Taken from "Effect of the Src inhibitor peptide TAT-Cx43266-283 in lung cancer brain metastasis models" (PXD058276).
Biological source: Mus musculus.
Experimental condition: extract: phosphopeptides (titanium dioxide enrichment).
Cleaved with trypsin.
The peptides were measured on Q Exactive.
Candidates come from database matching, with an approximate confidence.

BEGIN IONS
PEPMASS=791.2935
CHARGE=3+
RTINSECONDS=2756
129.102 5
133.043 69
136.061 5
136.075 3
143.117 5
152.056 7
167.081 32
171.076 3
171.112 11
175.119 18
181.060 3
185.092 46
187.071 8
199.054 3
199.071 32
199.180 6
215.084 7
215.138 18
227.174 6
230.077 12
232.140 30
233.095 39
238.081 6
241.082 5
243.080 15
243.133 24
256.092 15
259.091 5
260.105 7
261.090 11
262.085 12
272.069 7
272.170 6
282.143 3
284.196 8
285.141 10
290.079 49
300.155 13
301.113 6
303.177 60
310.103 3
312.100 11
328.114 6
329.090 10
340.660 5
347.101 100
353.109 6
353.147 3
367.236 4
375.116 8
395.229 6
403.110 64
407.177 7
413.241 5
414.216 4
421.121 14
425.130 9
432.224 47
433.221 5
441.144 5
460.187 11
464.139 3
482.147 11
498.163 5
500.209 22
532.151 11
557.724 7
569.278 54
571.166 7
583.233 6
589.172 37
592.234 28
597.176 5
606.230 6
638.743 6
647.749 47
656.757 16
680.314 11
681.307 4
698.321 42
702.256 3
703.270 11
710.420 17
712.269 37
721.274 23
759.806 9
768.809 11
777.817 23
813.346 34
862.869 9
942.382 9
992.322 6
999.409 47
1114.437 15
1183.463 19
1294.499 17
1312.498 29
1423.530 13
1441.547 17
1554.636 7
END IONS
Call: EMC(cam)EGLLEES(ph)DGEDEHEAGR - almost certain
PTMs: carbamidomethylation on C3 and phosphorylation on S10 | Elemental formula: C89H139N26O44PS2 | Error: -1.3 ppm | Intensity explained: 70% | Backbone bonds with an ion: 12 of 19 | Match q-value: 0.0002 | Species: Mus musculus | Neutral mass: 2370.859 Da | Residues the ladder does not order: E1-M2, E4-S10
Annotation:
175.119 → y1
232.140 → y2
303.177 → y3
432.224 → y4
569.278 → y5
285.141 → y5^2
698.321 → y6
813.346 → y7
407.177 → y7^2
942.382 → y8
999.409 → y9
500.209 → y9^2
1114.437 → y10
557.724 → y10^2
261.090 → b2
421.121 → b3
680.314 → y6-H2O
340.660 → y6-H2O^2
1183.463 → y11-H3PO4
592.234 → y11-H3PO4^2
1312.498 → y12-H3PO4
656.757 → y12-H3PO4^2
1441.547 → y13-H3PO4
721.274 → y13-H3PO4^2
1554.636 → y14-H3PO4
777.817 → y14-H3PO4^2
862.869 → y16-H3PO4^2
243.080 → b2-H2O
403.110 → b3-H2O
532.151 → b4-H2O
589.172 → b5-H2O
702.256 → b6-H2O
233.095 → a2
143.117 → internal GL-CO
171.112 → internal GL
187.071 → internal EG
199.180 → internal LL-CO
215.138 → internal LE-CO
227.174 → internal LL
241.082 → internal EE-H2O
243.133 → internal LE
259.091 → internal EE
262.085 → internal C(cam)E-CO
272.069 → internal C(cam)E-H2O
282.143 → internal EGL-H2O
284.196 → internal GLL
290.079 → internal C(cam)E
300.155 → internal EGL
329.090 → internal C(cam)EG-H2O
347.101 → internal C(cam)EG
413.241 → internal EGLL
460.187 → internal C(cam)EGL
133.043 → imm C(cam)